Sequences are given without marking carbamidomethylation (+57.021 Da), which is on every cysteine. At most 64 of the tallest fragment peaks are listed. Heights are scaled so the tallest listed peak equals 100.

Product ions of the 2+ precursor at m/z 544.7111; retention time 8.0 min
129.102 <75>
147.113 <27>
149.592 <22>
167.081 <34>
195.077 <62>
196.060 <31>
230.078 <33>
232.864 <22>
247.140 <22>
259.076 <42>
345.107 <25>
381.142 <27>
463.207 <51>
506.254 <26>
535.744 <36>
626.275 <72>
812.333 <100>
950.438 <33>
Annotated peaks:
- 463.207: y4
- 626.275: y5 +Y
- 812.333: y7 +AD
- 259.076: b2-H2O
Call: EM(+15.99)ADYCAGR
Confidence in the match: 0.90
Modified residues: oxidation on M2; Elemental formula: C42H65N13O17S2; Calculated mass: 1087.4063 Da; Explained intensity: 36%; Observed mass: 1087.408 Da

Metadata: The peptides result from digestion with trypsin. Measured on Q Exactive HF.